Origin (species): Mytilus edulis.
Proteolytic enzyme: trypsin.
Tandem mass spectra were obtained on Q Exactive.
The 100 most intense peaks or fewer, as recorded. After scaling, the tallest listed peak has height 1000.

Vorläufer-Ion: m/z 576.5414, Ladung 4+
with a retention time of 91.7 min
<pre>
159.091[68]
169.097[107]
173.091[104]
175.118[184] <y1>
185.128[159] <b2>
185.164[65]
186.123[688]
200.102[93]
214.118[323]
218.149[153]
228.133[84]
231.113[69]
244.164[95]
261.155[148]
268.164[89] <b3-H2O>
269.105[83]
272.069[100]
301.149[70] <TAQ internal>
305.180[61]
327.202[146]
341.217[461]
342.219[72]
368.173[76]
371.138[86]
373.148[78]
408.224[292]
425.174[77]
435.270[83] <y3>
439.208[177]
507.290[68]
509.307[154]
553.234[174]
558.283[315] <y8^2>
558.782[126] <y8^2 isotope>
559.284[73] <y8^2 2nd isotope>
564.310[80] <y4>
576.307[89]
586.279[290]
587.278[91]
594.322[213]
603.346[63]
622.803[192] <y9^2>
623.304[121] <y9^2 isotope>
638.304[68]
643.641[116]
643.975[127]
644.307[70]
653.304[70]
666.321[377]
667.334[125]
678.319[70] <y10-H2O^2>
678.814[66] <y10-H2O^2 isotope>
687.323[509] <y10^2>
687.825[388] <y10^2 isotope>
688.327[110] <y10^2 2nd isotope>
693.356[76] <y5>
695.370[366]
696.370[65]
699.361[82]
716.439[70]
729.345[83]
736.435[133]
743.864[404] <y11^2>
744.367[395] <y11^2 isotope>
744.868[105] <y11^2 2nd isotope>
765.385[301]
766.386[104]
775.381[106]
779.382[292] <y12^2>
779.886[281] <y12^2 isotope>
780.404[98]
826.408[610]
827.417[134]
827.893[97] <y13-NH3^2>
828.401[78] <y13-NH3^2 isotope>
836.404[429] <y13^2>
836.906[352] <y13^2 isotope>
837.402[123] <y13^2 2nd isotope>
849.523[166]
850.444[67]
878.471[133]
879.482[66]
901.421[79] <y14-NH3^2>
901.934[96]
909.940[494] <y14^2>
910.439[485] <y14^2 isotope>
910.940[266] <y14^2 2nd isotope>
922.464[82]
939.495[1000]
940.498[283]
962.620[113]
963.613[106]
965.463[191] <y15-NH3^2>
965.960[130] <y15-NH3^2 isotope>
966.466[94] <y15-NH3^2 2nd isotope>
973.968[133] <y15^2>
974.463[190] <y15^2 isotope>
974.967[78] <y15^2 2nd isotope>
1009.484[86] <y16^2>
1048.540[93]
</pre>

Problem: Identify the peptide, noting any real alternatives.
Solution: LATAQFNALEEHEREEFLR
Match confidence: 99%
Alternative assignments: none close

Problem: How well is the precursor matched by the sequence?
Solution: The deviation from the calculated m/z of 576.5408 is +1.0 ppm.